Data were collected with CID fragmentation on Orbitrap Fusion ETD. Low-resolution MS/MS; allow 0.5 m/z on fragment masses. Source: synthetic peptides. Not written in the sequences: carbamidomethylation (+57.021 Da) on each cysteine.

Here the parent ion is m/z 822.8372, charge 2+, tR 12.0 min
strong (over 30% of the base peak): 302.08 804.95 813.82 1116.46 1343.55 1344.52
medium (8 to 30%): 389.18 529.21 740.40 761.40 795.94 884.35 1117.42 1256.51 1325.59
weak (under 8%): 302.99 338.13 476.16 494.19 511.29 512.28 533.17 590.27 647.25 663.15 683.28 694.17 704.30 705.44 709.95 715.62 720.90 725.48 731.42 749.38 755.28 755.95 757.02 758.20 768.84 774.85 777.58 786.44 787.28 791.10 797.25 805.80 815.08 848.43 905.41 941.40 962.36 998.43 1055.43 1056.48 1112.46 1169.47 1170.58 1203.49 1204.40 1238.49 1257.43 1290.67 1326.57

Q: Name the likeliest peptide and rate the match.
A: {"QPESSPGGGSGGGGGSSPGE": "98%"}

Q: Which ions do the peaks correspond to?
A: y3 = 302.08, b3-NH3 = 338.13, y4 = 389.18, y5 = 476.16, b5-H2O = 511.29, b5 = 529.21, y6 = 533.17, y7 = 590.27, y8 = 647.25, b7 = 683.28, y9 = 704.30, y9 iso1 = 705.44, b8 = 740.40, y10 = 761.40, b9 = 797.25, parent-H2O 2+ = 813.82, y11 = 848.43, b10 = 884.35, y12 = 905.41, b11 = 941.40, y13 = 962.36, b12 = 998.43, b13 = 1055.43, b13 iso1 = 1056.48, b14 = 1112.46, y15 = 1116.46, y15 iso1 = 1117.42, b15 = 1169.47, b15 iso1 = 1170.58, y16 = 1203.49, y16 iso1 = 1204.40, b16-H2O = 1238.49, b16 = 1256.51, b16 iso1 = 1257.43, b17-H2O = 1325.59, b17 = 1343.55, b17 iso1 = 1344.52

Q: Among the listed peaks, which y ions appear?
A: y3, y4, y5, y6, y7, y8, y9, y10, y11, y12, y13, y15 and y16.